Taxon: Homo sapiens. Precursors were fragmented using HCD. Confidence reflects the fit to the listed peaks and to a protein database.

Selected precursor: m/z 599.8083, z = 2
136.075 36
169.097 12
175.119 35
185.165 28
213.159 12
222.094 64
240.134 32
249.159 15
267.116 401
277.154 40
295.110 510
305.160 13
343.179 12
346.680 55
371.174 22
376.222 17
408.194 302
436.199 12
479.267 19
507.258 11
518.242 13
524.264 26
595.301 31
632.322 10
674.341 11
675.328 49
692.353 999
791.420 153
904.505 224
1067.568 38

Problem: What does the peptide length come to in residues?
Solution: The peptide has 10 residues.

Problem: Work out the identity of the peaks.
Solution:
175.119 → y1 +R
524.264 → y4 +AMF
595.301 → y5 +A
692.353 → y6 +P
346.680 → y6²⁺
791.420 → y7 +V
904.505 → y8 +L
1067.568 → y9 +Y
295.110 → b2 +MY
408.194 → b3 +L
507.258 → b4 +V
305.160 → y2-NH3
436.199 → y3-NH3
675.328 → y6-NH3
267.116 → a2
479.267 → a4
169.097 → internal-PA
185.165 → internal-LV-CO
213.159 → internal-LV
240.134 → internal-PAA
249.159 → internal-YL-CO
277.154 → internal-YL
371.174 → internal-PAAM
376.222 → internal-YLV
518.242 → internal-PAAMF
136.075 → imm(Y)

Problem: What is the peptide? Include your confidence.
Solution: MYLVPAAMFR (confident, 99%)

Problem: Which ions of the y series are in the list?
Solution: y1, y4, y5, y6, y7, y8 and y9.

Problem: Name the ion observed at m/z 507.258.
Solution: What appears at m/z 507.258 is b4, namely the first 4 residues (MYLV), charge 1+.

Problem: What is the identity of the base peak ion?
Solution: m/z: 692.353 | Ion: y6 | Description: the last 6 residues (PAAMFR), charge 1+